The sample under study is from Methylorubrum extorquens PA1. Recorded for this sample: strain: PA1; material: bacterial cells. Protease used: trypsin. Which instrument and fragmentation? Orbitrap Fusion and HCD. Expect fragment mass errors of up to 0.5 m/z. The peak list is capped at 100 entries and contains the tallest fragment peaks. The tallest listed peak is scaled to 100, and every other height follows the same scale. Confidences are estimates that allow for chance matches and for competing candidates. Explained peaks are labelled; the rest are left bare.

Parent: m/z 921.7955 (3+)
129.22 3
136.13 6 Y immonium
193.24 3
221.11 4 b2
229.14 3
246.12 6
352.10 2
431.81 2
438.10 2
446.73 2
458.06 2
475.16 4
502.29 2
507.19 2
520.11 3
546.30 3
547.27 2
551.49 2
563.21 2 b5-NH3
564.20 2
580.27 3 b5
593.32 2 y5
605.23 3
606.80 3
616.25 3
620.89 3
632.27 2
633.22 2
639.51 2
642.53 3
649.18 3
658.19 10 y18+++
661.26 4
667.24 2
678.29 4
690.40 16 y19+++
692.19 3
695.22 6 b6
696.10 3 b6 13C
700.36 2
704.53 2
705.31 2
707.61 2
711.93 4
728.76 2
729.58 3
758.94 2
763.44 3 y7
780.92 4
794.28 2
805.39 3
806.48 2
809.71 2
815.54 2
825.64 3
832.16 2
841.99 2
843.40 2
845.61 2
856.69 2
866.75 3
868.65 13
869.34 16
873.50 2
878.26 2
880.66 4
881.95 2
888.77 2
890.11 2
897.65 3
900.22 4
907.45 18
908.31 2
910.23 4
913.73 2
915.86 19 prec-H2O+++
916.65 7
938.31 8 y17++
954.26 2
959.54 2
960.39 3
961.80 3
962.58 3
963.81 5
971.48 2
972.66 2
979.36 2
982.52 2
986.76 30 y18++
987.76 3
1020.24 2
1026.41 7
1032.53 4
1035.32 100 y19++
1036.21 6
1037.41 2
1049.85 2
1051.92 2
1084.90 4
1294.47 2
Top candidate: GYMNNDPPPELNDEASKKAVLGLYK
P(correct): 90%
Mods: none
Molecular formula: C122H191N31O40S
Calculated monoisotopic mass: 2762.3585 Da
Error: +2.2 ppm
Cleavages seen: 7 of 24
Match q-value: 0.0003
Stretches of unproven order: G1-Y2, M3-N5, P9-K18, A19-V20, L21-K25